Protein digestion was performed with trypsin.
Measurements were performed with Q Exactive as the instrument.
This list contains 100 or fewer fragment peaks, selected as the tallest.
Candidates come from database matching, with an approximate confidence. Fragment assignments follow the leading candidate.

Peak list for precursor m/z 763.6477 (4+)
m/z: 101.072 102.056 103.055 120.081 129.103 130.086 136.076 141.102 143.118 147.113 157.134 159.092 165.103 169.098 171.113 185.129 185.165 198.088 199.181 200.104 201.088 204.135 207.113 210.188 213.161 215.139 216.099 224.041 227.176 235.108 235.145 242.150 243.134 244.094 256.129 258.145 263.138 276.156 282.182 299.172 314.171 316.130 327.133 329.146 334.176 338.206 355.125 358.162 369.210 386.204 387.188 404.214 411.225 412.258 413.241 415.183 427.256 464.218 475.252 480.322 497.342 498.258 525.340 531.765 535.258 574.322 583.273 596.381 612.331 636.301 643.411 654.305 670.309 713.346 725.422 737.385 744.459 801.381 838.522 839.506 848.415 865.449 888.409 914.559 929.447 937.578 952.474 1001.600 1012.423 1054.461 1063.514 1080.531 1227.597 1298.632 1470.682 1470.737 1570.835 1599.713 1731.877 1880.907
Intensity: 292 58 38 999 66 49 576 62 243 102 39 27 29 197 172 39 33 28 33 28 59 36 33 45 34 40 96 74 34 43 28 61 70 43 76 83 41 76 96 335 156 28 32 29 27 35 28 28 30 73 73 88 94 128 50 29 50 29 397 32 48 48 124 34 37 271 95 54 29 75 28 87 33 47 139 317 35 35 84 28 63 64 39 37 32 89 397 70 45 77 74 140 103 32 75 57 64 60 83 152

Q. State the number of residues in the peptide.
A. 28 amino acid residues.

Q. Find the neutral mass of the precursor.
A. Mass (neutral) 3050.562 Da, computed as (m/z − 1.00728) × 4.

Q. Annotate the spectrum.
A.
y1 +K: 147.113
y2 +E: 276.156
y3 +Q: 404.214
y4 +A: 475.252
y5 +V: 574.322
y6 +Y: 737.385
y7 +Q: 865.449
y8 +S: 952.474
y9 +Q: 1080.531
y10 +F: 1227.597
y11 +A: 1298.632
y13 +GD: 1470.682
y14 +E: 1599.713
y17 +PAL: 1880.907
b2 +GL: 171.113
b3 +Q: 299.172
b4 +L: 412.258
b5 +L: 525.340
b6 +A: 596.381
b7 +E: 725.422
b9 +LV: 937.578
y1-H2O: 129.103
y1-NH3: 130.086
y2-H2O: 258.145
y3-H2O: 386.204
y3-NH3: 387.188
y7-NH3: 848.415
y9-NH3: 1063.514
y9-H2O 2+: 531.765
a2: 143.118
a5: 497.342
int PA-CO: 141.102
int LA-CO: 157.134
int PA: 169.098
int LA: 185.129
int LV-CO: 185.165
int QS-H2O: 198.088
int LL-CO: 199.181
int AQ: 200.104
int AE: 201.088
int FS-CO: 207.113
int LV: 213.161
int EL-CO: 215.139
int QS: 216.099
int LL: 227.176
int FS: 235.108
int YV-CO: 235.145
int LQ: 242.150
int EL: 243.134
int GDA: 244.094
int SPA: 256.129
int YV: 263.138
int PAL: 282.182
int LAE: 314.171
int AQE: 329.146
int VFS: 334.176
int PALE: 411.225
int AELV: 413.241
int LEGD: 415.183
int LLAE: 427.256
int PALEGD: 583.273
immonium Q: 101.072
immonium E: 102.056
immonium F: 120.081
immonium Y: 136.076

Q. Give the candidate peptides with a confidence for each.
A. {"GLQLLAELVFSPALEGDAFQSQYVAQEK": "85%", "GLQLLAEIVFSPALEGDAFQSQYVAQEK": "15%"}
I/L variants: identical fragment masses.

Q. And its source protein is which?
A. Probable inactive metalloprotease YmfF (ymfF, O31764), residues 112 to 139.

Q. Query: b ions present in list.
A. b2, b3, b4, b5, b6, b7 and b9.